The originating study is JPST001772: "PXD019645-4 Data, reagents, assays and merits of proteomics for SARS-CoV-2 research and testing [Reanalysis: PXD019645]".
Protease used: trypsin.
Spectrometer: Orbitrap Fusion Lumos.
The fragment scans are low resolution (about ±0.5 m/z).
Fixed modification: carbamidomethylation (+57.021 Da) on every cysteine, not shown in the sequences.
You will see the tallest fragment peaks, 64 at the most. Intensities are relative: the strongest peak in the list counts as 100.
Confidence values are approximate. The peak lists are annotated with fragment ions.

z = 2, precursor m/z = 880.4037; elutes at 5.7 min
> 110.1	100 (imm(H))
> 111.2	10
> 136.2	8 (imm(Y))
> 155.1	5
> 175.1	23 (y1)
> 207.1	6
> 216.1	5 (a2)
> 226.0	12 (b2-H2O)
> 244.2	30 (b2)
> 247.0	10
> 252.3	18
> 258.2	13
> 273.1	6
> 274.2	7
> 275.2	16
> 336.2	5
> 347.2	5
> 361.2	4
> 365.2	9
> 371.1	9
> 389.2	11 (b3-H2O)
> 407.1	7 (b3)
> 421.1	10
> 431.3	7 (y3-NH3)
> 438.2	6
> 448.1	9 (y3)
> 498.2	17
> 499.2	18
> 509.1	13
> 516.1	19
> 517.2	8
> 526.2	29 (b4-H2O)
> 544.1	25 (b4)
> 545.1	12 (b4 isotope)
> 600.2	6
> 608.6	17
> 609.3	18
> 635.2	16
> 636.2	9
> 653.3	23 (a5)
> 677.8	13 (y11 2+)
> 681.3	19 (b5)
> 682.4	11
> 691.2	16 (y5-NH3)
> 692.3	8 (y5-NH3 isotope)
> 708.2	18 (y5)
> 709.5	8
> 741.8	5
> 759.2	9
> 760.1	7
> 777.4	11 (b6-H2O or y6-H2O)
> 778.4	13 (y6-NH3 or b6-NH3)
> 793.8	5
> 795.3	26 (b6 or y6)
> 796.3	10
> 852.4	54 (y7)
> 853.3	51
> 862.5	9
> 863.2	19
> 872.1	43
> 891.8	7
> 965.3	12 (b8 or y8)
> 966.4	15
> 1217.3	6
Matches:
1) ENYHHNIGSPYCLR - 99%
Modified residues: only the fixed ones
Formula: C76H110N24O23S
Calculated mass: 1758.7896 Da
Explained intensity: 50%
Bonds covered: 8 of 13
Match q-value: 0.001
Measured neutral mass: 1758.793 Da